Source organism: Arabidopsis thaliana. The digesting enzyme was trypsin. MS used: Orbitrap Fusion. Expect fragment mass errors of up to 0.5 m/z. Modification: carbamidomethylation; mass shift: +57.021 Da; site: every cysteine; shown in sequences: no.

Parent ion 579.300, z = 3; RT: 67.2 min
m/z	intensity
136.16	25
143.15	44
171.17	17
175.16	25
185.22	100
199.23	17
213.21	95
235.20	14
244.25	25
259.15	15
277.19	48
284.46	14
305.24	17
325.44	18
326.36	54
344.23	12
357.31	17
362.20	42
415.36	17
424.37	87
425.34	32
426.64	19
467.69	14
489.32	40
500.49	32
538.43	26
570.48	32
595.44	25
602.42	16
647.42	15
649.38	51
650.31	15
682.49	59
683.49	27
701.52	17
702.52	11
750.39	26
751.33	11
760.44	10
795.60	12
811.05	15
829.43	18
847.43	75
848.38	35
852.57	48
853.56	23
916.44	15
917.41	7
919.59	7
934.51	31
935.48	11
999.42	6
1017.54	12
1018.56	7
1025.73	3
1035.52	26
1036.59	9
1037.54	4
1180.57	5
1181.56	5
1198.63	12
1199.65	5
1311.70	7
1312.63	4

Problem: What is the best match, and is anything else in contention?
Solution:
- VILVLYTSPTCGPCR | 99%

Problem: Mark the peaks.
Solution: 136.16 is immonium Y, 175.16 is y1, 185.22 is a2, 213.21 is b2, 325.44 is y5++, 326.36 is b3, 415.36 is y7-H2O++ or y3-NH3, 424.37 is y7++, 467.69 is y8++, 489.32 is y4, 538.43 is b5, 647.42 is y11-H2O++, 649.38 is y5, 650.31 is y5 iso1, 701.52 is b6, 750.39 is y6, 751.33 is y6 iso1, 829.43 is y7-H2O, 847.43 is y7, 848.38 is y7 iso1, 916.44 is y8-H2O, 934.51 is y8, 935.48 is y8 iso1, 1017.54 is y9-H2O, 1018.56 is y9-H2O iso1, 1035.52 is y9, 1036.59 is y9 iso1, 1180.57 is y10-H2O, 1181.56 is y10-NH3, 1198.63 is y10, 1199.65 is y10 iso1, 1311.70 is y11, 1312.63 is y11 iso1

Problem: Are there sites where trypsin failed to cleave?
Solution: None were missed.

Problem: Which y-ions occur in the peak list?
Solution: y1, y4, y5, y6, y7, y8, y9, y10 and y11.